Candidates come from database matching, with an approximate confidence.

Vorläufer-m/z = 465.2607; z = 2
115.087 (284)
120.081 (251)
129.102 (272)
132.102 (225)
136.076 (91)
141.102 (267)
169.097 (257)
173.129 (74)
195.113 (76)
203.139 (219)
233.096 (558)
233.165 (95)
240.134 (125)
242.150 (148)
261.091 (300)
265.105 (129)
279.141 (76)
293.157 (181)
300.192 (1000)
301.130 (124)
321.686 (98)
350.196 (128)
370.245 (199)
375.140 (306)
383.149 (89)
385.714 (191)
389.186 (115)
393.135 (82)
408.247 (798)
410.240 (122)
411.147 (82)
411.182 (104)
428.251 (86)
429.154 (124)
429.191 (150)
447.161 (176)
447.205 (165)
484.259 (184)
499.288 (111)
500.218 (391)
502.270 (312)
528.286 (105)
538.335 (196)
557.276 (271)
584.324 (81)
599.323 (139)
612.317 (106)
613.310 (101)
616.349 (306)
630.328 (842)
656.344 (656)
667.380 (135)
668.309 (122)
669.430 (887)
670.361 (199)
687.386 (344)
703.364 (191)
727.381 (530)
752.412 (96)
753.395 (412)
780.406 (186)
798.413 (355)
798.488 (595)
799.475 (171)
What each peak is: {"132.102": "y1 +L", "203.139": "y2 +A", "300.192": "y3 +P", "428.251": "y4 +Q", "669.430": "y6 +KI", "261.091": "b2 +ME", "389.186": "b3 +K", "502.270": "b4 +I", "630.328": "b5 +Q", "727.381": "b6 +P", "798.413": "b7 +A", "410.240": "y4-H2O", "484.259": "b4-H2O", "612.317": "b5-H2O", "780.406": "b7-H2O", "233.096": "a2", "141.102": "int(PA-CO)", "169.097": "int(PA)", "242.150": "int(IQ)", "370.245": "int(KIQ)", "499.288": "int(EKIQ)"}
Proposed peptide: MEKIQPAL
Reliability: confident, 99%
Other contenders: none close
Formula: C41H72N10O12S
Bond coverage: 6 of 7
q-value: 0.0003
From protein: Prefoldin subunit 5 (PFDN5, Q99471)
Residues the ladder does not order: M1-E2

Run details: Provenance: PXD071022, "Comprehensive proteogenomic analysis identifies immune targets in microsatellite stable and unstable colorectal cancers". The origin of the sample is Homo sapiens. Recorded for this sample: material: primary tumor tissue (large intestine); clinical group: colorectal adenocarcinoma; extract: HLA class I peptides (W6/32 immunoprecipitation). Take into account that no protease digestion was applied to these peptides. Instrument of acquisition: Orbitrap Ascend.